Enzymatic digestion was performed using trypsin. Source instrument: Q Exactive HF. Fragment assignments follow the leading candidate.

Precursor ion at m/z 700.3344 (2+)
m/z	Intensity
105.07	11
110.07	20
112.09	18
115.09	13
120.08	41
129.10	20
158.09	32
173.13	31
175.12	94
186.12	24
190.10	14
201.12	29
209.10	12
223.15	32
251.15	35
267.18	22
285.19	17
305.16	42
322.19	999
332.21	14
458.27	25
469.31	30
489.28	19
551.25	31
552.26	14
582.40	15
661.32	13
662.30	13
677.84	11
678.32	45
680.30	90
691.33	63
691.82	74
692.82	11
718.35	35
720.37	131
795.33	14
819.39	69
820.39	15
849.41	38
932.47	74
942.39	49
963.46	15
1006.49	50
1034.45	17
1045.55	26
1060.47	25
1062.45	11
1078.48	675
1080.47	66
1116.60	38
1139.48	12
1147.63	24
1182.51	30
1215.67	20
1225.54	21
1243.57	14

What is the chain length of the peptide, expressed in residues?
11 amino acid residues.

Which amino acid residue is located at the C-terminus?
R = arginine.

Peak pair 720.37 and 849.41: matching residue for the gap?
Gap of 129.04 observed, consistent with residue mass 129.04 for glutamate (E).

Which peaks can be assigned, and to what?
175.12 [y1], 322.19 [y2], 551.25 [y4], 680.30 [y5], 795.33 [y6], 942.39 [y7], 201.12 [b2], 458.27 [b4], 720.37 [b6], 849.41 [b7], 1078.48 [b9], 1225.54 [b10], 158.09 [y1-NH3], 305.16 [y2-NH3], 662.30 [y5-H2O], 1182.51 [y9-NH3], 1060.47 [b9-H2O], 173.13 [a2], 691.33 [parent-H2O++], 691.82 [parent-NH3++], 112.09 [R-NH3 immonium], 120.08 [F immonium]

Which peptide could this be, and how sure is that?
VTTRFDENDFR
Est. probability: 99%

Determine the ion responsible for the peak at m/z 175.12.
The peak at m/z 175.12 is assigned to y1, which represents the last residue (R), charge 1+.

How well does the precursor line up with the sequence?
With a calculated m/z of 700.3337, the error comes to +1.0 ppm.

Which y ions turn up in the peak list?
y1, y2, y4, y5, y6 and y7.

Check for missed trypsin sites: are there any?
Missed sites: 1, after R4.